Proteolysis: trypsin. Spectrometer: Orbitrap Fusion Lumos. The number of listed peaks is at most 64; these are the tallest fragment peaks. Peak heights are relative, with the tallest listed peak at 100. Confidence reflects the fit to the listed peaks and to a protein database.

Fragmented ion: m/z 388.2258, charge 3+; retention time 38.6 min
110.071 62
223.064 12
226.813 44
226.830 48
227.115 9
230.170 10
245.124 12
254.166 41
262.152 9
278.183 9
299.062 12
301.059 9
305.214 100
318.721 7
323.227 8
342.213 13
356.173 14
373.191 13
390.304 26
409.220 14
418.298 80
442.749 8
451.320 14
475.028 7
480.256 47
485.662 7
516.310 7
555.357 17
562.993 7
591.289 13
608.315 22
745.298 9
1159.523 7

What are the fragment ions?
y2: 262.152
y3: 409.220
y4: 480.256
y5: 608.315
y6++: 373.191
b1: 418.298
b2: 555.357
b2++: 278.183
b3++: 342.213
y2-NH3: 245.124
y5-NH3: 591.289
b5-NH3++: 442.749
a1: 390.304
imm H: 110.071
cleaved tag: 305.214

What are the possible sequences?
(tmtpro)-LHQAFSR (0.99)

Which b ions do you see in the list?
b1, b2 and b3.